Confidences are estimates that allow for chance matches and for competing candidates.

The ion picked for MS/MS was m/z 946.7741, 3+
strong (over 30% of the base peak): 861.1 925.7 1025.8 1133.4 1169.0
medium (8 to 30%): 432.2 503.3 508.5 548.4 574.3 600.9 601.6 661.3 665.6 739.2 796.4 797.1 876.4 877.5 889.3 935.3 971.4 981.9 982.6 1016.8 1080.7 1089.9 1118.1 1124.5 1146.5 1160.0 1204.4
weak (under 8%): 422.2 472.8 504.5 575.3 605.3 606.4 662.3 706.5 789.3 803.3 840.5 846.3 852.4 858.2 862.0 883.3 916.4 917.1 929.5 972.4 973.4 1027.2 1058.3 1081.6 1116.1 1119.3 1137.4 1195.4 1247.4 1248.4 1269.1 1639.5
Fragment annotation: y2 +PK[TMTpro] at 548.4, y3 +G at 605.3, y4 +T at 706.5, y5(2+) +H at 422.2, y6(2+) +T at 472.8, y7(2+) +A at 508.5, y9(2+) +GQ at 600.9, y10(2+) +E at 665.6, y11(2+) +F at 739.2, y12(2+) +D at 796.4, y13(2+) +E at 861.1, y14(2+) +E at 925.7, y15(2+) +L at 981.9, y16(2+) +S at 1025.8, y17(2+) +Q at 1089.9, y18(2+) +S at 1133.4, y19(2+) +A at 1169.0, y20(2+) +A at 1204.4, y22(3+) +EE at 889.3, b3 +[Acetyl]-MEE at 432.2, b4 +A at 503.3, b5 +A at 574.3, b6 +S at 661.3, b7 +Q at 789.3, b8 +S at 876.4, b21(2+) at 1146.5, y14-H2O(2+) at 916.4, y16-H2O(2+) at 1016.8, y17-H2O(2+) at 1080.7, b9-H2O at 971.4, b5+i at 575.3, b6+i at 662.3
Top hit: [Acetyl]-MEEAASQSLEEDFEGQATHTGPK[TMTpro]
Assignment confidence: firm, 99%
PTMs: acetylation on the N-terminus and a TMTpro tag on K23
Calculated monoisotopic mass: 2837.2986 Da
Backbone bonds with an ion: 19 of 22
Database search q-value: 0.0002
From protein: Phosducin (Pdc, Q9QW08)
Protein positions: 1-23
Species: Mus musculus
Order not fixed by the main ion series: G15-Q16, P22-K23

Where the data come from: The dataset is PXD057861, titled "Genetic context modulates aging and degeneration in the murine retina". The sample is from Mus musculus. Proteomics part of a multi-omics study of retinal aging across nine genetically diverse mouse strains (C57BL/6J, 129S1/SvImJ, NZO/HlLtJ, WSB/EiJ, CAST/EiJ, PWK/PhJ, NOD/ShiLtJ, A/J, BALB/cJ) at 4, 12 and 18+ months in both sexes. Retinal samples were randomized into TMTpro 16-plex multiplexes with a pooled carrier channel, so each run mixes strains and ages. Experimental condition: material: retina; mixed conditions: nine mouse strains at 4, 12 and 18 months, both sexes, plus pooled carrier channel. The digesting enzyme was trypsin. Measured on Orbitrap Eclipse (CID). Fragment m/z values are accurate only to about 0.5.